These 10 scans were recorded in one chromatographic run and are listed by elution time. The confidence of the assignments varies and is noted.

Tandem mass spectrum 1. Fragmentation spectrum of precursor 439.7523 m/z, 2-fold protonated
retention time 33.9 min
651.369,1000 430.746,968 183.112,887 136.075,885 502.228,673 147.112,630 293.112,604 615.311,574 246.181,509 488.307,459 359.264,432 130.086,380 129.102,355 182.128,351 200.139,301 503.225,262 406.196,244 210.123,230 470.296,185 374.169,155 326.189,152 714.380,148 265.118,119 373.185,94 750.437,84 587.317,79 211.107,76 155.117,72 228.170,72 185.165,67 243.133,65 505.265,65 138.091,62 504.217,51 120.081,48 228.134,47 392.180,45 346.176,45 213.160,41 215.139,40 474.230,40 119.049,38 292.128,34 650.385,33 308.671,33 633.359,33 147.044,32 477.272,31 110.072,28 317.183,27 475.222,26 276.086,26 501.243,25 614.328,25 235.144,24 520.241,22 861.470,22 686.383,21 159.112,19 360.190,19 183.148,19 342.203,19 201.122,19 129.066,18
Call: QVYQ[Deamidated]IVK
How sure: very high
Not ruled out: -
Ions assigned: 147.112 = y1+ | 246.181 = y2+ | 359.264 = y3+ | 488.307 = y4+ | 651.369 = y5+ | 326.189 = y5++ | 750.437 = y6+ | 228.134 = b2+ | 520.241 = b4+ | 129.102 = y1-H2O+ | 130.086 = y1-NH3+ | 228.170 = y2-H2O+ | 470.296 = y4-H2O+ | 210.123 = b2-H2O+ | 211.107 = b2-NH3+ | 373.185 = b3-H2O+ | 374.169 = b3-NH3+ | 502.228 = b4-H2O+ | 615.311 = b5-H2O+ | 714.380 = b6-H2O+ | 200.139 = a2+ | 430.746 = parent-H2O++ | 185.165 = int(IV-CO) | 213.160 = int(IV) | 215.139 = int(Q[Deamidated]I-CO) | 243.133 = int(Q[Deamidated]I) | 265.118 = int(YQ[Deamidated]-CO) | 293.112 = int(YQ[Deamidated]) | 342.203 = int(Q[Deamidated]IV) | 392.180 = int(VYQ[Deamidated]) | 406.196 = int(YQ[Deamidated]I) | 505.265 = int(VYQ[Deamidated]I) | 136.075 = imm. Y

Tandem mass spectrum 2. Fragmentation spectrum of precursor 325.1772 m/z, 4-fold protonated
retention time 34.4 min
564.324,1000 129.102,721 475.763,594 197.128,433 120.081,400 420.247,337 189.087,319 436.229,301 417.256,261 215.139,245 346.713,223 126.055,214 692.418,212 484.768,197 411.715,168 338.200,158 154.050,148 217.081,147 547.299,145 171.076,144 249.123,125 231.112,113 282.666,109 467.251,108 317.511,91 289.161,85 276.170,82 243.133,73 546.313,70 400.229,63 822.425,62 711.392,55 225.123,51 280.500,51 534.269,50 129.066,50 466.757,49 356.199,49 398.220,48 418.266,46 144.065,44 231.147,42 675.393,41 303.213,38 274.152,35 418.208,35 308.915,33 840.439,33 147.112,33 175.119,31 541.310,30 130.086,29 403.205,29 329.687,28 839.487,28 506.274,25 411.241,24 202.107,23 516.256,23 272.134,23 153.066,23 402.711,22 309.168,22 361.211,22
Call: SELEFKFNRK
How sure: very high
Not ruled out: -
Ions assigned: 147.112 = y1+ | 303.213 = y2+ | 417.256 = y3+ | 564.324 = y4+ | 282.666 = y4++ | 692.418 = y5+ | 346.713 = y5++ | 839.487 = y6+ | 420.247 = y6++ | 280.500 = y6+++ | 484.768 = y7++ | 541.310 = y8++ | 361.211 = y8+++ | 217.081 = b2+ | 129.102 = y1-H2O+ | 130.086 = y1-NH3+ | 400.229 = y3-NH3+ | 546.313 = y4-H2O+ | 547.299 = y4-NH3+ | 274.152 = y4-NH3++ | 675.393 = y5-NH3+ | 338.200 = y5-NH3++ | 475.763 = y7-H2O++ | 189.087 = a2+ | 215.139 = int(EL-CO) | 225.123 = int(EL-H2O) | 243.133 = int(EL) | 276.170 = int(FK) | 120.081 = imm. F

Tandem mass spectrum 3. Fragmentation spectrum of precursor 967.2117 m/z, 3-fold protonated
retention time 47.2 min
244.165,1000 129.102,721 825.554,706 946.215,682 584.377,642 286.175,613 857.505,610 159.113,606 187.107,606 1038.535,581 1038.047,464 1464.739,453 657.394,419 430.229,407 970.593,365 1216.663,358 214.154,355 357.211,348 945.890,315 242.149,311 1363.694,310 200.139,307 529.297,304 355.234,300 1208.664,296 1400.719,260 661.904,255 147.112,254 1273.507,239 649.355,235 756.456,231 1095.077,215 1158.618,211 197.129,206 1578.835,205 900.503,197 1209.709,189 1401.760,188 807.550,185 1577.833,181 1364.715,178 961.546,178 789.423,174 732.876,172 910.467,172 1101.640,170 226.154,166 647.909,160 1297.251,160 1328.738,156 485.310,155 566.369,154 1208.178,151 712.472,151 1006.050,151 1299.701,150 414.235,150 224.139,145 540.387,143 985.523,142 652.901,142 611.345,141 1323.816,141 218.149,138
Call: SVVAKVKIPEGTILTM[Oxidation]DMLTVKVGEPK
How sure: very high
Not ruled out: -
Ions assigned: 147.112 = y1+ | 244.165 = y2+ | 430.229 = y4+ | 529.297 = y5+ | 657.394 = y6+ | 756.456 = y7+ | 857.505 = y8+ | 970.593 = y9+ | 1101.640 = y10+ | 1216.663 = y11+ | 1363.694 = y12+ | 1464.739 = y13+ | 732.876 = y13++ | 1577.833 = y14+ | 789.423 = y14++ | 1038.047 = y19++ | 1158.618 = y21++ | 1208.178 = y22++ | 187.107 = b2+ | 286.175 = b3+ | 357.211 = b4+ | 485.310 = b5+ | 584.377 = b6+ | 712.472 = b7+ | 825.554 = b8+ | 1209.709 = b12+ | 661.904 = b13++ | 1328.738 = b25++ | 129.102 = y1-H2O+ | 226.154 = y2-H2O+ | 1299.701 = y12-CH4SO+ | 566.369 = b6-H2O+ | 807.550 = b8-H2O+ | 652.901 = b13-H2O++ | 159.113 = a2+ | 961.546 = parent-NH3+++ | 200.139 = int(AK) | 414.235 = int(KVGE) | 1578.835 = y14+ 13C

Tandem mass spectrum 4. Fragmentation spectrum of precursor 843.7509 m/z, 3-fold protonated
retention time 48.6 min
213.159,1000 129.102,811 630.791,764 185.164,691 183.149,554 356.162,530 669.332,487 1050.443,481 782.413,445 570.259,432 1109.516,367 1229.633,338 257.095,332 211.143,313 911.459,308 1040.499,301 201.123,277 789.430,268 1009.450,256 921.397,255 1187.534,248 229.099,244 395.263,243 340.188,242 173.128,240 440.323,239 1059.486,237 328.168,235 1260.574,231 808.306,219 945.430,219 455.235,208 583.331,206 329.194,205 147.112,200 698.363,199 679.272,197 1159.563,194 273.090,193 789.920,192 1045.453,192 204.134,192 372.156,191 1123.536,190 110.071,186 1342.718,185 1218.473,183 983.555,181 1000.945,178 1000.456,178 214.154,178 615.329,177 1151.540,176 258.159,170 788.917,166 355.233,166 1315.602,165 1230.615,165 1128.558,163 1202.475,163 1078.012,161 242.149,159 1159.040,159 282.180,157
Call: KVLVTVEEDDTIM[Oxidation]EELVDNHGK
How sure: very high
Not ruled out: -
Ions assigned: 147.112 = y1+ | 204.134 = y2+ | 455.235 = y4+ | 570.259 = y5+ | 669.332 = y6+ | 782.413 = y7+ | 911.459 = y8+ | 1040.499 = y9+ | 1187.534 = y10+ | 1045.453 = y18++ | 1151.540 = y20++ | 440.323 = b4+ | 1229.633 = b11+ | 1342.718 = b12+ | 129.102 = y1-H2O+ | 1123.536 = y10-CH4SO+ | 211.143 = b2-NH3+ | 110.071 = imm. H

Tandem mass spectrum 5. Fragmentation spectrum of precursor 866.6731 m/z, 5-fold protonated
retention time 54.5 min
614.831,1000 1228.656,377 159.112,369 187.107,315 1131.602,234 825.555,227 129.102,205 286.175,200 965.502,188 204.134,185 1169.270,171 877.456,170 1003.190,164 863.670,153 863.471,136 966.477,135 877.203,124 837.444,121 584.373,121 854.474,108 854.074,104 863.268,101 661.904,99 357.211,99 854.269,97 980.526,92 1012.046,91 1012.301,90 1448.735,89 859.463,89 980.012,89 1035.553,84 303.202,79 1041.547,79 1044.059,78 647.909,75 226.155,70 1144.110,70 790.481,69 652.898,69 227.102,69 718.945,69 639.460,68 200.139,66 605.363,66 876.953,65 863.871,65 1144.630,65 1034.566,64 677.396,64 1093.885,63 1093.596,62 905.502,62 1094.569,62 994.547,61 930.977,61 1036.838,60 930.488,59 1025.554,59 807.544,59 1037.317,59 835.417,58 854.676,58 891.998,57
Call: SVVAKVKIPEGTILTMDM[Oxidation]LTVKVGEPKGYPPEDIFNLVGK
How sure: moderate
Not ruled out: SVVAKVKIPEGTILTM[Oxidation]DMLTVKVGEPKGYPPEDIFNLVGK - very low
The fragments leave the site open.
Ions assigned for the leading candidate: 204.134 = y2+ | 303.202 = y3+ | 677.396 = y6+ | 790.481 = y7+ | 905.502 = y8+ | 1131.602 = y10+ | 1228.656 = y11+ | 614.831 = y11++ | 1448.735 = y13+ | 837.444 = y15++ | 980.012 = y18++ | 1044.059 = y19++ | 1093.596 = y20++ | 1144.110 = y21++ | 1003.190 = y27+++ | 187.107 = b2+ | 286.175 = b3+ | 357.211 = b4+ | 584.373 = b6+ | 825.555 = b8+ | 605.363 = b12++ | 661.904 = b13++ | 891.998 = b17++ | 129.102 = y1-H2O+ | 1035.553 = y19-NH3++ | 807.544 = b8-H2O+ | 652.898 = b13-H2O++ | 159.112 = a2+ | 863.268 = parent-NH3^5 | 200.139 = int(AK) | 226.155 = int(PK) | 227.102 = int(PE) | 863.471 = parent-NH3^5 13C | 863.670 = parent-NH3^5 13C2 | 863.871 = parent-NH3^5 13C3

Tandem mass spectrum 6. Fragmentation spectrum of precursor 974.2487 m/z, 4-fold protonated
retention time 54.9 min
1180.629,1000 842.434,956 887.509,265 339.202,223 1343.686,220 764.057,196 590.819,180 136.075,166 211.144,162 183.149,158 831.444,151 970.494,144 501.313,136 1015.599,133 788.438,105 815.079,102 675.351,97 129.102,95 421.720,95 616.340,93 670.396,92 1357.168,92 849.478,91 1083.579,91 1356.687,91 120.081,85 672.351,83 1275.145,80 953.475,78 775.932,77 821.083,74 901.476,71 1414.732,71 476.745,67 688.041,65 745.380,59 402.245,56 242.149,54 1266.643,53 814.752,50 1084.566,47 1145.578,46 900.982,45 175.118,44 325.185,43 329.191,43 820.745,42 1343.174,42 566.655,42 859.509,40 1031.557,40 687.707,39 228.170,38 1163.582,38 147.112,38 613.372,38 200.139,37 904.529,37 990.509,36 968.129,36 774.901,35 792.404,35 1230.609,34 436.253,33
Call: [Acetyl]-QVYQIVKPLNPNFC[Carbamidomethyl]FLQC[Carbamidomethyl]TSAYPLQPEDVNLR
How sure: high
Not ruled out: -
Ions assigned: 175.118 = y1+ | 402.245 = y3+ | 501.313 = y4+ | 616.340 = y5+ | 745.380 = y6+ | 842.434 = y7+ | 421.720 = y7++ | 970.494 = y8+ | 1083.579 = y9+ | 1180.629 = y10+ | 590.819 = y10++ | 1343.686 = y11+ | 672.351 = y11++ | 1414.732 = y12+ | 953.475 = y8-NH3+ | 476.745 = y8-H2O++ | 242.149 = a2+ | 183.149 = int(PL-CO) | 211.144 = int(PL) | 228.170 = int(VK) | 325.185 = int(PLN) | 339.202 = int(PLQ) | 436.253 = int(PLQP) | 120.081 = imm. F | 136.075 = imm. Y

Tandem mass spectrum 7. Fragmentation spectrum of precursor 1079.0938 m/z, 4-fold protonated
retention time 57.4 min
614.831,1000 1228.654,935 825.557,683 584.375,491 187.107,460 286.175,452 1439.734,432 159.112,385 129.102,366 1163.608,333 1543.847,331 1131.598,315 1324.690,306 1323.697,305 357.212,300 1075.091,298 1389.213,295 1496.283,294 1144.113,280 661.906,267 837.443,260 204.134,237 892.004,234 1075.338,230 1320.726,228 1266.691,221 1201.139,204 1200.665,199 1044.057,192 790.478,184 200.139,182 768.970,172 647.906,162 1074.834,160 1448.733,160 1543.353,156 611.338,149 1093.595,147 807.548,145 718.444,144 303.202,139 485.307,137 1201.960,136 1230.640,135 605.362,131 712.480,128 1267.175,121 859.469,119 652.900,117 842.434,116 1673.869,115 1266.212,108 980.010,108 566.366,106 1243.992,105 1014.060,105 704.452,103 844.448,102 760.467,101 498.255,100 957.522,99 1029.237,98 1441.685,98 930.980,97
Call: SVVAKVKIPEGTILTMDMLTVKVGEPKGYPPEDIFNLVGK
How sure: very high
Not ruled out: -
Ions assigned: 204.134 = y2+ | 303.202 = y3+ | 790.478 = y7+ | 1131.598 = y10+ | 1228.654 = y11+ | 614.831 = y11++ | 1448.733 = y13+ | 1673.869 = y15+ | 837.443 = y15++ | 980.010 = y18++ | 1044.057 = y19++ | 1093.595 = y20++ | 1144.113 = y21++ | 1200.665 = y22++ | 844.448 = y23+++ | 1323.697 = y24++ | 1389.213 = y25++ | 1439.734 = y26++ | 1496.283 = y27++ | 1163.608 = y32+++ | 1243.992 = y34+++ | 187.107 = b2+ | 286.175 = b3+ | 357.212 = b4+ | 485.307 = b5+ | 584.375 = b6+ | 825.557 = b8+ | 605.362 = b12++ | 661.906 = b13++ | 718.444 = b14++ | 768.970 = b15++ | 892.004 = b17++ | 957.522 = b18++ | 1014.060 = b19++ | 1320.726 = b25++ | 1543.353 = b29++ | 1029.237 = b29+++ | 129.102 = y1-H2O+ | 566.366 = b6-H2O+ | 807.548 = b8-H2O+ | 652.900 = b13-H2O++ | 159.112 = a2+ | 1074.834 = parent-NH3++++ | 200.139 = int(AK) | 498.255 = int(PEGTI) | 611.338 = int(PEGTIL) | 1075.091 = parent-NH3++++ 13C | 1075.338 = parent-NH3++++ 13C2 | 1543.847 = b29++ 13C

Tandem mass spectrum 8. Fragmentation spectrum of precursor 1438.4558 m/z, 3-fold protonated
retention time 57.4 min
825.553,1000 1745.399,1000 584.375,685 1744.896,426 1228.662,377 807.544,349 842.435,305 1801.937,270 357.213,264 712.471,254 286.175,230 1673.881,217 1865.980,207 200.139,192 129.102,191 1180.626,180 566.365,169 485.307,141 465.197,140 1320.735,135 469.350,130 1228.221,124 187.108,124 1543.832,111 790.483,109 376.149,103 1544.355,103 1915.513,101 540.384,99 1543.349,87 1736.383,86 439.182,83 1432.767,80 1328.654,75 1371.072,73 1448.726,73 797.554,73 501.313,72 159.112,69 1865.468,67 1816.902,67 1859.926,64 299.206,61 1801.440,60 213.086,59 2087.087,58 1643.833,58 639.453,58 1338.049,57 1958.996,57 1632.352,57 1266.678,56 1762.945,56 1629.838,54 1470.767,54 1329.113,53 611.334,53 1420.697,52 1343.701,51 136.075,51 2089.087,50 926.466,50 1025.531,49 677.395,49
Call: SVVAKVKIPEGTILTMDMLTVKVGEPKGYPPEDIFNLVGK
How sure: high
Not ruled out: -
Ions assigned: 677.395 = y6+ | 790.483 = y7+ | 1228.662 = y11+ | 1448.726 = y13+ | 1673.881 = y15+ | 1859.926 = y17+ | 1958.996 = y18+ | 2087.087 = y19+ | 1744.896 = y32++ | 1801.440 = y33++ | 1865.468 = y34++ | 187.108 = b2+ | 286.175 = b3+ | 357.213 = b4+ | 485.307 = b5+ | 584.375 = b6+ | 712.471 = b7+ | 825.553 = b8+ | 1320.735 = b25++ | 1543.349 = b29++ | 129.102 = y1-H2O+ | 1543.832 = y28-H2O++ | 1736.383 = y32-NH3++ | 566.365 = b6-H2O+ | 807.544 = b8-H2O+ | 159.112 = a2+ | 797.554 = a8+ | 1432.767 = parent-NH3+++ | 200.139 = int(AK) | 299.206 = int(VAK) | 439.182 = int(PPED) | 469.350 = int(KVKI) | 611.334 = int(PEGTIL) | 136.075 = imm. Y | 1745.399 = y32++ 13C | 1865.980 = y34++ 13C

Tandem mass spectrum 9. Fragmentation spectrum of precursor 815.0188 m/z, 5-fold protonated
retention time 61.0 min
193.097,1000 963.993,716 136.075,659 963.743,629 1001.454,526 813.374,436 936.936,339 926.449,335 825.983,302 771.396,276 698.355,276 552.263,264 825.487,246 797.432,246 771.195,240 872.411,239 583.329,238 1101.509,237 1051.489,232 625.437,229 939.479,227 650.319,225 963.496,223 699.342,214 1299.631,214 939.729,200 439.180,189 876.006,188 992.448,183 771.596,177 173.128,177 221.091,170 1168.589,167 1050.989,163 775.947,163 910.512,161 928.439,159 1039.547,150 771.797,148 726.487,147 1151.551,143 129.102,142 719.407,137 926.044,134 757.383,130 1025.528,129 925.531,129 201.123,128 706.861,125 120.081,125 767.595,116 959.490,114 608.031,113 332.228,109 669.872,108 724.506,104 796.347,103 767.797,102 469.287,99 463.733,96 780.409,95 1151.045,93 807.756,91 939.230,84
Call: GYPPEDIFNLVGKKVLVTVEEDDTIMEELVDNHGKK
How sure: very high
Not ruled out: -
Ions assigned: 332.228 = y3+ | 469.287 = y4+ | 583.329 = y5+ | 698.355 = y6+ | 910.512 = y8+ | 1039.547 = y9+ | 1168.589 = y10+ | 1299.631 = y11+ | 650.319 = y11++ | 706.861 = y12++ | 757.383 = y13++ | 872.411 = y15++ | 936.936 = y16++ | 1001.454 = y17++ | 1050.989 = y18++ | 1101.509 = y19++ | 1151.045 = y20++ | 221.091 = b2+ | 129.102 = y1-H2O+ | 992.448 = y17-H2O++ | 771.396 = b14-NH3++ | 193.097 = a2+ | 173.128 = int(VT-CO) | 201.123 = int(VT) | 439.180 = int(PPED) | 552.263 = int(PPEDI) | 120.081 = imm. F | 136.075 = imm. Y | 1051.489 = y18++ 13C | 1151.551 = y20++ 13C

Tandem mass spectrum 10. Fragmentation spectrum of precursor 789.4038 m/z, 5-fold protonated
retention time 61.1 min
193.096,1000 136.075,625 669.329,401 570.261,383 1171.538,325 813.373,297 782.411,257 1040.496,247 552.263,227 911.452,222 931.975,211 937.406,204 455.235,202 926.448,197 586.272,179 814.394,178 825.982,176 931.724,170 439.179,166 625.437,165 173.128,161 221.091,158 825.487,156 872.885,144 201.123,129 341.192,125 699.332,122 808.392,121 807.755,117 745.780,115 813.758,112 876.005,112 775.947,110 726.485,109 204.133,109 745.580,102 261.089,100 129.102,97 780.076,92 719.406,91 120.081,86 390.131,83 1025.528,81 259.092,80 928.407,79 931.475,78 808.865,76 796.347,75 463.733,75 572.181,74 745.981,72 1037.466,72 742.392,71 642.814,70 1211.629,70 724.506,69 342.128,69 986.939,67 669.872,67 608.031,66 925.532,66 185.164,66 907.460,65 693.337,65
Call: GYPPEDIFNLVGKKVLVTVEEDDTIMEELVDNHGK
How sure: high
Not ruled out: -
Ions assigned: 204.133 = y2+ | 341.192 = y3+ | 455.235 = y4+ | 570.261 = y5+ | 669.329 = y6+ | 782.411 = y7+ | 911.452 = y8+ | 1040.496 = y9+ | 1171.538 = y10+ | 586.272 = y10++ | 642.814 = y11++ | 693.337 = y12++ | 872.885 = y15++ | 937.406 = y16++ | 986.939 = y17++ | 1037.466 = y18++ | 221.091 = b2+ | 129.102 = y1-H2O+ | 928.407 = y16-H2O++ | 193.096 = a2+ | 173.128 = int(VT-CO) | 201.123 = int(VT) | 259.092 = int(EE) | 261.089 = int(ME) | 342.128 = int(PED) | 390.131 = int(MEE) | 439.179 = int(PPED) | 552.263 = int(PPEDI) | 699.332 = int(PPEDIF) | 120.081 = imm. F | 136.075 = imm. Y

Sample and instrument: Source species: Homo sapiens. The peptides come from proteins digested with trypsin. Fragmentation mode: HCD.